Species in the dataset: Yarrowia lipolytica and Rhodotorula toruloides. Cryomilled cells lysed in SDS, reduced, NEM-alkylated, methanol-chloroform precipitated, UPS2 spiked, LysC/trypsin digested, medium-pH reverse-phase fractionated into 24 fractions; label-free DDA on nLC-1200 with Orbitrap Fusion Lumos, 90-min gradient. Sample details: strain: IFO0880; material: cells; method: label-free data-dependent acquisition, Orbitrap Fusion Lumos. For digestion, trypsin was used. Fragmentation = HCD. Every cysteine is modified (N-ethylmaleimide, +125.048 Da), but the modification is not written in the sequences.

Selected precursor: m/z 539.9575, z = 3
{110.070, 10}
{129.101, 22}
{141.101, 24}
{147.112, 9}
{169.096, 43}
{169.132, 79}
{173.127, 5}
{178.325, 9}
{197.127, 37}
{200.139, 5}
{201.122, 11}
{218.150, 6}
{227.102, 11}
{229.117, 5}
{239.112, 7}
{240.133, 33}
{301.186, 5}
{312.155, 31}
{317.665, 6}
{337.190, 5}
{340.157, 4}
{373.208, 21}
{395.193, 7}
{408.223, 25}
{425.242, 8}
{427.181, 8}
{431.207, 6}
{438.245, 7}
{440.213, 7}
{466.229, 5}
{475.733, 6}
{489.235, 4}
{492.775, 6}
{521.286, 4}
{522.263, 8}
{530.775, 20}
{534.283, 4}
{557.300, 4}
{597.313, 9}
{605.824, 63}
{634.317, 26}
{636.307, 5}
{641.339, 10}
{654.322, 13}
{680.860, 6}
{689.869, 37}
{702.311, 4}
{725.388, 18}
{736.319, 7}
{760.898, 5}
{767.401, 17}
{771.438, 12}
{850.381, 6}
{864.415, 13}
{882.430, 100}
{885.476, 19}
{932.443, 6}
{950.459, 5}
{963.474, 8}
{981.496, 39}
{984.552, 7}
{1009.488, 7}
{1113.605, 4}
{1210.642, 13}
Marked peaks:
- 147.112: y1
- 373.208: y3
- 771.438: y7
- 885.476: y8
- 984.552: y9
- 492.775: y9^2
- 1113.605: y10
- 557.300: y10^2
- 1210.642: y11
- 605.824: y11^2
- 641.339: y12^2
- 689.869: y13^2
- 725.388: y14^2
- 760.898: y15^2
- 169.096: b2
- 240.133: b3
- 337.190: b4
- 408.223: b5
- 634.317: b7
- 129.101: y1-H2O
- 597.313: y11-NH3^2
- 680.860: y13-H2O^2
- 141.101: a2
- 534.283: precursor-NH3^3
- 201.122: int EV-CO
- 227.102: int PE
- 229.117: int EV
- 395.193: int PAPE
- 440.213: int PEVN
Match: PAAPAPEVNGNVKPEK
Confidence: 99%
Close rivals: nothing close
PTMs: none; Mass error: -1.0 ppm; Share of listed intensity explained: 48%; Cleavages seen: 11 of 15; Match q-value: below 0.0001; Measured neutral mass: 1616.851 Da